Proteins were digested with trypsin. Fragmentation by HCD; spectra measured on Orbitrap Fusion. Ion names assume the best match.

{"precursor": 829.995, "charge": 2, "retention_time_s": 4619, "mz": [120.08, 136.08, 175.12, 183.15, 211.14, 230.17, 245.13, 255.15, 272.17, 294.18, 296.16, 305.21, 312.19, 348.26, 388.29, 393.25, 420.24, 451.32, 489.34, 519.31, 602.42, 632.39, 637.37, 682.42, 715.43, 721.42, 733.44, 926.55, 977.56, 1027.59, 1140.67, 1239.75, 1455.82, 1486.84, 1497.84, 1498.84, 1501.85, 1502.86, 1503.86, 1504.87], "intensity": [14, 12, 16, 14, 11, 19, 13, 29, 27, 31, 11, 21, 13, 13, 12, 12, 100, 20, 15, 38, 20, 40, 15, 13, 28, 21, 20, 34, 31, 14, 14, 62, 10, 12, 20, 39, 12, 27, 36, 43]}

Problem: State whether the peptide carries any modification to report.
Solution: Yes, modified as follows: a TMTpro tag on the N-terminus.

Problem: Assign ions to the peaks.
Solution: y1 +R (175.12), y2 +P (272.17), y6 (682.42), y8 +PF (926.55), y9 +T (1027.59), y10 +L (1140.67), y11 +V (1239.75), b1 +(tmtpro)-D (420.24), b2 +V (519.31), b3 +L (632.39), b4 +T (733.44), b6 +PF (977.56), y2-NH3 (255.15), b4-H2O (715.43), internal PL-CO (183.15), internal PL (211.14), internal PF (245.13), internal LTP-H2O (294.18), internal LTP (312.19), imm. F (120.08), tag ion (305.21)

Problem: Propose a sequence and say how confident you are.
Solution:
- (tmtpro)-DVLTPFPLTVPR: almost certain

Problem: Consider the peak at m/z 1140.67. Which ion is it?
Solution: What appears at m/z 1140.67 is y10, namely the last 10 residues (LTPFPLTVPR), charge 1+.

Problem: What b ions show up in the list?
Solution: b1, b2, b3, b4 and b6.